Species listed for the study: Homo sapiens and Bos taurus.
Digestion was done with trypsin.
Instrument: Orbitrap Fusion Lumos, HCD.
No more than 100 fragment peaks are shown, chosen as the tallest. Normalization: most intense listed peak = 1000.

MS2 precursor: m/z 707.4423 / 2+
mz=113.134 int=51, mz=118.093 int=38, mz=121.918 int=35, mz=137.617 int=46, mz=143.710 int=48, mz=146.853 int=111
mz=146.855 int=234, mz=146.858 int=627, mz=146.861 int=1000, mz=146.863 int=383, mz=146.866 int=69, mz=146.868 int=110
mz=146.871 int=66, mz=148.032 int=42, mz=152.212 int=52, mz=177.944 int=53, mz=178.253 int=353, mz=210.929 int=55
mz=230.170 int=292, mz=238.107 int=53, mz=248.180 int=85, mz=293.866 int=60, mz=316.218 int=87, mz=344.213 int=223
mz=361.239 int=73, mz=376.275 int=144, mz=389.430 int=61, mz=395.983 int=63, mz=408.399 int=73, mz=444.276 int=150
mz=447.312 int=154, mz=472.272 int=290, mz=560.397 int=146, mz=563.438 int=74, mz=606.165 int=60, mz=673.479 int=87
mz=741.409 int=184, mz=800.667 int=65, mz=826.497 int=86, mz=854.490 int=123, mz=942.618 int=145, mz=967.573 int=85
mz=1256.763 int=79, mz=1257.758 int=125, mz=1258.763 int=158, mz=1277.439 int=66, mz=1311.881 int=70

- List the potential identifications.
  - (tmt)-NQPTAIIAK(tmt) (prob. 0.99)

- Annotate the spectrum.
  376.275 -> y1 +K(tmt) | 447.312 -> y2 +A | 560.397 -> y3 +I | 673.479 -> y4 +I | 942.618 -> y7 +PTA | 344.213 -> b1 +(tmt)-N | 472.272 -> b2 +Q | 741.409 -> b5 +PTA | 854.490 -> b6 +I | 967.573 -> b7 +I | 316.218 -> a1 | 444.276 -> a2 | 826.497 -> a6 | 230.170 -> tag ion

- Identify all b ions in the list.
  b1, b2, b5, b6 and b7.

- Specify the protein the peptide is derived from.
  Transketolase (TKT, Q6B855, Bos taurus), residues 233 to 241.